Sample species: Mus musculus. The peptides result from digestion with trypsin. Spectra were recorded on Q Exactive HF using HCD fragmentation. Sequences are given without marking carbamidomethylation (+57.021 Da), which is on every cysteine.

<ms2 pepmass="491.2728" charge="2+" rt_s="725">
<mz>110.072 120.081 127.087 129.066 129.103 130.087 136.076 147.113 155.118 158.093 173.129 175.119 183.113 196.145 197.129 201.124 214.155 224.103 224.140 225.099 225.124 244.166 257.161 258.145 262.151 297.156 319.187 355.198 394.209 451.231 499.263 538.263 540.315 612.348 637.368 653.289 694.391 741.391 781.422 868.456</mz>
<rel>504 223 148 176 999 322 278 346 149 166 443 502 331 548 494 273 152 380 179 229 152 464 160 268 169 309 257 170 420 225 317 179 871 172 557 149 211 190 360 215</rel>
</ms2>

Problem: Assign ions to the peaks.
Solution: [(147.113, "y1+ +K"), (244.166, "y2+ +P"), (540.315, "y5+ +PAQ"), (637.368, "y6+ +P"), (319.187, "y6++"), (694.391, "y7+ +G"), (781.422, "y8+ +S"), (868.456, "y9+ +S"), (201.124, "b2+ +LS"), (129.103, "y1-H2O+"), (130.087, "y1-NH3+"), (355.198, "y3-NH3+"), (262.151, "y5-NH3++"), (183.113, "b2-H2O+"), (173.129, "a2+"), (297.156, "internal-PAQ"), (394.209, "internal-PPAQ")]

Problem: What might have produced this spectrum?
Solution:
#1 LSSGPPAQPK, 99%

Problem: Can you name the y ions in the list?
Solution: y1, y2, y5, y6, y7, y8 and y9.

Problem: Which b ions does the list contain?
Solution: b2.

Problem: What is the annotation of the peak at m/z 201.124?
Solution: m/z 201.124 is labelled b2+, which refers to the first 2 residues (LS), charge 1+.